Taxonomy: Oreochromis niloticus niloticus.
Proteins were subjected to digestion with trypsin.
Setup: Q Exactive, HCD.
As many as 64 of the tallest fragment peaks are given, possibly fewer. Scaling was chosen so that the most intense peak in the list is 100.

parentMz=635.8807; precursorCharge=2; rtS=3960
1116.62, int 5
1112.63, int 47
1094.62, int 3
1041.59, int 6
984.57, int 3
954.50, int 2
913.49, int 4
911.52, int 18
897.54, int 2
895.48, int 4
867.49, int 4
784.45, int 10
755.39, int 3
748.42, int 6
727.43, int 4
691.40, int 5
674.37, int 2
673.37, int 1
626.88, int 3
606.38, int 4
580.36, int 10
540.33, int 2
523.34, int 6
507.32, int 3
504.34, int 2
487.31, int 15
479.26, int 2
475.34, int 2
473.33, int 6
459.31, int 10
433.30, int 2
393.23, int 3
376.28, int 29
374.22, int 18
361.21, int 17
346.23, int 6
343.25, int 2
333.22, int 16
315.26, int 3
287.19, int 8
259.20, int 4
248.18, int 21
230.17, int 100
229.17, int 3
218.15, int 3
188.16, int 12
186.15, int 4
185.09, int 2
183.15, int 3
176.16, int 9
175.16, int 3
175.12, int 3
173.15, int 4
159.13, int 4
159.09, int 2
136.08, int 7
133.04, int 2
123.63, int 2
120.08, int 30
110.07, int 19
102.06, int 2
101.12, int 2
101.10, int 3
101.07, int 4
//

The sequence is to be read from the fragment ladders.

Converting the precursor at m/z 635.8807 (2+) to neutral mass gives 1269.747 Da.

The y ions, taken from the C-terminus, build up from water plus a proton (19.018):
y1 376.28: +357.26 = K(+229.16)
y2 523.34: +147.06 = F
y3 580.36: +57.02 = G
y5 784.45: +204.09 = a mass that would fit F + G
y6 897.54: +113.09 = L/I
y7 984.57: +87.03 = S
Whole peptide (MH+) minus the last y ion: 286.18 = G with the terminal +229.16

Start at 1.007 (a proton) and follow the b series from the N-terminus:
b1 287.19: +286.18 = G with the terminal +229.16
b2 374.22: +87.03 = S
b3 487.31: +113.09 = L/I
b5 691.40: +204.09 = a mass that would fit F + G
b6 748.42: +57.02 = G
b7 895.48: +147.06 = F
Beyond the last b ion, up to the whole peptide (MH+, less water): 357.26 = K(+229.16)

These singly charged ions give only part of the sequence: [TMT6plex]-GSL[gap 204.09]GFK[TMT6plex]. I and L are not distinguished.

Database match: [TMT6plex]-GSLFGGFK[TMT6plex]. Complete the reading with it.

FG weighs 204.090, for the gap of 204.09.
Calculated mass 1269.749 Da; observed 1269.747 Da.

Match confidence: 98%
Assigned peaks: y1 at 376.28, y2 at 523.34, y3 at 580.36, y5 at 784.45, y6 at 897.54, y7 at 984.57, b1 at 287.19, b2 at 374.22, b3 at 487.31, b5 at 691.40, b6 at 748.42, b7 at 895.48, a1 at 259.20, a2 at 346.23, a3 at 459.31, a7 at 867.49, p-18^2 at 626.88, imm(F) at 120.08, intact tag at 230.17